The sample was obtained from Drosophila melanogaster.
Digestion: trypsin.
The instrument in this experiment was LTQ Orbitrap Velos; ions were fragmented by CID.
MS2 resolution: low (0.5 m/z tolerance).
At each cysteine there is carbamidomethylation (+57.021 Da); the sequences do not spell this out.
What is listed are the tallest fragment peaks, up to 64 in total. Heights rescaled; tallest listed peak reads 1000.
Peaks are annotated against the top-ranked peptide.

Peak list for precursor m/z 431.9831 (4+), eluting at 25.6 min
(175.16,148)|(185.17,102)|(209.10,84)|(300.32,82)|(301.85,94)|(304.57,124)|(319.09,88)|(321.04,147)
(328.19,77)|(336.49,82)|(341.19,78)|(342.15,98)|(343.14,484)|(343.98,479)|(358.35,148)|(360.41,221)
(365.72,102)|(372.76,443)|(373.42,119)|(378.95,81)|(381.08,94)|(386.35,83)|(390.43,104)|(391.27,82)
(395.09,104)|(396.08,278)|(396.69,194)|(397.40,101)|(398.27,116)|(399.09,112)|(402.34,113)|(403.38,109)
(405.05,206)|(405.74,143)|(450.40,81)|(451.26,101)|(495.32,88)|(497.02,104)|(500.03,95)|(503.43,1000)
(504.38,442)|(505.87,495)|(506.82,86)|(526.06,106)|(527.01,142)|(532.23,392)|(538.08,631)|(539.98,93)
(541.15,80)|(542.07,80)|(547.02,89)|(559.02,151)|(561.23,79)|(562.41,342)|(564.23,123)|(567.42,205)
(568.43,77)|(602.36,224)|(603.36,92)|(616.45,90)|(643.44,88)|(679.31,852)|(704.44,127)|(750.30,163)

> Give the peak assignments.
503.43 -> y5, 602.36 -> y6 +V, 358.35 -> y7 2+ +I, 616.45 -> y11 2+, 538.08 -> y14 3+ +NHE, 360.41 -> b6 2+, 505.87 -> b8 2+ +YQ, 562.41 -> b9 2+ +I, 504.38 -> y5 iso1, 603.36 -> y6 iso1

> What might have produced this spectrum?
INHEPQYQIVGGNKK
Confidence in the match: 0.99

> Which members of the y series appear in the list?
y5, y6, y7, y11 and y14.

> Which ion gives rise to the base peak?
It is y5 at m/z 503.43: the last 5 residues (GGNKK), charge 1+.

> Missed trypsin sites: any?
Missed cleavages: 1; C-terminal to K14.